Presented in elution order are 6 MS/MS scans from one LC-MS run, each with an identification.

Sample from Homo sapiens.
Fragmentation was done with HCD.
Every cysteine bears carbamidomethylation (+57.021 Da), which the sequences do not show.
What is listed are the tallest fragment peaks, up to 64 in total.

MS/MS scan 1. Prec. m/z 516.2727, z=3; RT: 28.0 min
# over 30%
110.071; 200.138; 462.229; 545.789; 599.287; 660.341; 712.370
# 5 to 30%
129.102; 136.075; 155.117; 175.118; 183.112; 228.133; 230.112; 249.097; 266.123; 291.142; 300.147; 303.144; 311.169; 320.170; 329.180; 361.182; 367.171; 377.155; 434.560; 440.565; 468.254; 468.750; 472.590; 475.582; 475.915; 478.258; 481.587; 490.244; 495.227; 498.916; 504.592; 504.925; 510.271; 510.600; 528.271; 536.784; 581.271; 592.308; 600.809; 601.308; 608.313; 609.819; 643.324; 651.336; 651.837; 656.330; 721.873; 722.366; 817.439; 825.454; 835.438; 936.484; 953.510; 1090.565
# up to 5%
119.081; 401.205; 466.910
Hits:
  NLTQHQLLHTGER | confident
Bond coverage: 11 of 12
Peak labels: 110.071 = imm(H); 175.118 = y1; 200.138 = a2; 228.133 = b2; 230.112 = TQ internal; 266.123 = QH internal; 291.142 = y5-H2O(2+); 300.147 = y5(2+); 311.169 = b3-H2O; 329.180 = b3; 361.182 = y3; 367.171 = TQH internal; 440.565 = y11(3+); 462.229 = y4; 468.254 = y8-H2O(2+); 468.750 = y8-NH3(2+); 478.258 = y12(3+); 495.227 = TQHQ internal; 510.271 = prec-H2O(3+); 510.600 = prec-NH3(3+); 536.784 = y9-H2O(2+); 545.789 = y9(2+); 581.271 = y5-H2O; 599.287 = y5; 600.809 = y10-H2O(2+); 601.308 = y10-NH3(2+); 609.819 = y10(2+); 651.336 = y11-H2O(2+); 651.837 = y11-H2O(2+) 13C; 660.341 = y11(2+); 712.370 = y6; 825.454 = y7; 835.438 = b7; 936.484 = y8-NH3; 953.510 = y8; 1090.565 = y9

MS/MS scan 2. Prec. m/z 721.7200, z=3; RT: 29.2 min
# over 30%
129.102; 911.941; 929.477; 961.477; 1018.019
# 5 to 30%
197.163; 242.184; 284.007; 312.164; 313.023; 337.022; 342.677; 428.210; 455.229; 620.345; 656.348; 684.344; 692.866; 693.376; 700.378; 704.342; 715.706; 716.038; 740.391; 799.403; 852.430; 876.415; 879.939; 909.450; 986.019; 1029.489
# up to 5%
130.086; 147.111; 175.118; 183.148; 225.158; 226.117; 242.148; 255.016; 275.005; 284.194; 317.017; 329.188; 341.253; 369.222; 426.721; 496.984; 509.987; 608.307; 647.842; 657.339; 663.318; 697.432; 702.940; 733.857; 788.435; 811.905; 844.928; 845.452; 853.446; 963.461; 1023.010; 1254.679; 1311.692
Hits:
  KIVAERPGTNSTGPAPM(+15.99)APPR | probable
Bond coverage: 11 of 20 | From protein: Transcription intermediary factor 1-beta (TRIM28, Q13263)
Peak labels: 175.118 = y1; 225.158 = b2-NH3; 226.117 = GPA internal; 242.184 = b2; 284.194 = IVA internal; 341.253 = b3; 342.677 = y6(2+); 369.222 = y3; 426.721 = y8(2+); 455.229 = y9(2+); 620.345 = y6-CH4SO; 647.842 = b13-NH3(2+); 656.348 = b13(2+); 684.344 = y6; 697.432 = b6; 700.378 = prec-CH4SO(3+); 715.706 = prec-H2O(3+); 716.038 = prec-NH3(3+); 733.857 = y15(2+); 740.391 = b15(2+); 788.435 = y8-CH4SO; 811.905 = y16(2+); 845.452 = y9-CH4SO; 852.430 = y8; 853.446 = b17-H2O(2+); 876.415 = y17(2+); 879.939 = y18-CH4SO(2+); 909.450 = y9; 911.941 = y18(2+); 929.477 = y19-CH4SO(2+); 961.477 = y19(2+); 986.019 = b20-H2O(2+); 1018.019 = y20(2+); 1254.679 = b12; 1311.692 = b13

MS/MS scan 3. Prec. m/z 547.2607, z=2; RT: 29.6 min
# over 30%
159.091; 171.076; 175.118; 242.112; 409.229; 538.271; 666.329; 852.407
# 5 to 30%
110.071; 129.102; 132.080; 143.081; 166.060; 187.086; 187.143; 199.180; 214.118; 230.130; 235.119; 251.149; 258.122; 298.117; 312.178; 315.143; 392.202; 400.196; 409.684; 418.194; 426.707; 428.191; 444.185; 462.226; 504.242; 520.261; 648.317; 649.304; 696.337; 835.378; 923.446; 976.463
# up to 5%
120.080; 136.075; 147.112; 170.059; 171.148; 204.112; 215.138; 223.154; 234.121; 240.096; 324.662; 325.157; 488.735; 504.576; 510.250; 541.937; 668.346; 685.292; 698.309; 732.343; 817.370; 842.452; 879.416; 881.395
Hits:
  (+42.01)-GAAWQEPHR | confident
Bond coverage: 7 of 8 | From protein: Zinc finger protein 324B (ZNF324B, Q6AW86)
Peak labels: 110.071 = imm(H); 143.081 = a2; 159.091 = imm(W); 171.076 = b2; 175.118 = y1; 214.118 = a3; 230.130 = AW-CO internal; 235.119 = PH internal; 242.112 = b3; 258.122 = AW internal; 312.178 = y2; 315.143 = WQ internal; 324.662 = y5-H2O(2+); 325.157 = y5-NH3(2+); 392.202 = y3-NH3; 400.196 = a4; 409.229 = y3; 418.194 = y6-NH3(2+); 426.707 = y6(2+); 428.191 = b4; 444.185 = WQE internal; 462.226 = y7(2+); 488.735 = y8-H2O(2+); 520.261 = y4-H2O; 538.271 = y4; 648.317 = y5-H2O; 649.304 = y5-NH3; 666.329 = y5; 685.292 = b6; 835.378 = y6-NH3; 852.407 = y6; 923.446 = y7; 976.463 = y8-H2O

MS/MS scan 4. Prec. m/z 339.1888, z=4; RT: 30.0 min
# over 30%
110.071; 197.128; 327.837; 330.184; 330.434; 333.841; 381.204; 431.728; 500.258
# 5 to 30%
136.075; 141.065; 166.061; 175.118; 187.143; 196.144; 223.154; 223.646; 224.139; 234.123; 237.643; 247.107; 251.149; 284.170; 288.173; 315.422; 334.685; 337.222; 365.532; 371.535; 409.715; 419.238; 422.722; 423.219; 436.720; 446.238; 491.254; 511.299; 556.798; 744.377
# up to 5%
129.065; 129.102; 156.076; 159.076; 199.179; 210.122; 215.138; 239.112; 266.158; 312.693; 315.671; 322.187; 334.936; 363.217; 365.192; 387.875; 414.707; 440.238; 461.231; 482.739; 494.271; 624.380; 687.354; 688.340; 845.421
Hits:
  QLLHTGERPFR | confident
Bond coverage: 8 of 10
Peak labels: 110.071 = imm(H); 141.065 = TG-H2O internal; 159.076 = TG internal; 175.118 = y1; 210.122 = y3(2+); 223.154 = LH-CO internal; 224.139 = b2-H2O; 237.643 = b4-H2O(2+); 239.112 = HT internal; 251.149 = LH internal; 288.173 = y4(2+); 322.187 = y2; 333.841 = y8(3+); 334.685 = prec-H2O(4+); 334.936 = prec-NH3(4+); 337.222 = b3-H2O; 371.535 = y9(3+); 381.204 = y6(2+); 419.238 = y3; 422.722 = y7-H2O(2+); 423.219 = y7-NH3(2+); 431.728 = y7(2+); 491.254 = y8-H2O(2+); 500.258 = y8(2+); 556.798 = y9(2+); 687.354 = y5-NH3; 744.377 = y6-NH3; 845.421 = y7-NH3

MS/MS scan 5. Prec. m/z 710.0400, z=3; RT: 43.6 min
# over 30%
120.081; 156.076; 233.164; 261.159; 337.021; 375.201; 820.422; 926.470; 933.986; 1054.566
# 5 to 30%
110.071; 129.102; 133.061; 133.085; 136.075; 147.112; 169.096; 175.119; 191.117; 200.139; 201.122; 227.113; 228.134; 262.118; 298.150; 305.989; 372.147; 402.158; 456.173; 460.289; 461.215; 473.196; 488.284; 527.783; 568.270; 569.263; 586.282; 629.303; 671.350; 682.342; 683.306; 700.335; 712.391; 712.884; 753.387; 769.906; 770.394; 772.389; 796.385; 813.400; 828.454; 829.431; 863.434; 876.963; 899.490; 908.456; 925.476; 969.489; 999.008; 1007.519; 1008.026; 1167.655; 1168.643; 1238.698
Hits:
  IFNITDNAAIKPGTPLYAAH selected as M+1 | probable
Bond coverage: 16 of 19 | From protein: Large ribosomal subunit protein uL3m (MRPL3, P09001)
Peak labels: 110.071 = imm(H); 120.081 = imm(F); 136.075 = imm(Y); 156.076 = y1; 200.139 = NI-CO internal; 227.113 = y2; 228.134 = NI internal; 233.164 = a2; 261.159 = b2; 262.118 = FN internal; 298.150 = y3; 372.147 = DNAA internal; 375.201 = b3; 402.158 = TDNA internal; 460.289 = a4; 461.215 = y4; 488.284 = b4; 527.783 = y10(2+); 671.350 = y6; 712.391 = y14(2+); 769.906 = y15(2+); 772.389 = y7; 820.422 = y16(2+); 876.963 = y17(2+); 908.456 = y9-H2O; 925.476 = y18-NH3(2+); 926.470 = y9; 933.986 = y18(2+); 999.008 = y19-NH3(2+); 1007.519 = y19(2+); 1008.026 = y19(2+) 13C; 1054.566 = y10; 1167.655 = y11; 1238.698 = y12

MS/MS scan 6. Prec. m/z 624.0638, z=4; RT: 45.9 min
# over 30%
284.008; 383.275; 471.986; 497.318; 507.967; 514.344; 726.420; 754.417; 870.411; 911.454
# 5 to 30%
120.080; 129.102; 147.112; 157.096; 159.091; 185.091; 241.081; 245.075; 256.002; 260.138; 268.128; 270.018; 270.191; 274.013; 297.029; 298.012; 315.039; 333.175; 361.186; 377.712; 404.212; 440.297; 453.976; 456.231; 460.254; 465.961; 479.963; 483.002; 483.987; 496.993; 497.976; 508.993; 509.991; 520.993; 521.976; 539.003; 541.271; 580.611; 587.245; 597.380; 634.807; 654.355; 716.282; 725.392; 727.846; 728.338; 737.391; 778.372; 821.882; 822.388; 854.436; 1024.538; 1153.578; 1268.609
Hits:
  RLLGGQEPSTWDELGEALHAGEK | confident
Bond coverage: 19 of 22
Peak labels: 129.102 = y1-H2O; 147.112 = y1; 157.096 = PS-CO internal; 159.091 = imm(W); 185.091 = PS internal; 245.075 = DE internal; 270.191 = b2; 333.175 = y3; 377.712 = b7(2+); 383.275 = b3; 404.212 = y4; 440.297 = b4; 456.231 = y9(2+); 497.318 = b5; 541.271 = y5; 580.611 = y16(3+); 587.245 = PSTWD internal; 634.807 = y12(2+); 654.355 = y6; 716.282 = PSTWDE internal; 725.392 = y7; 726.420 = a7; 727.846 = y13(2+); 737.391 = b7-NH3; 754.417 = b7; 778.372 = y14(2+); 821.882 = y15(2+); 822.388 = y15(2+) 13C; 854.436 = y8; 870.411 = y16(2+); 911.454 = y9; 1024.538 = y10; 1153.578 = y11; 1268.609 = y12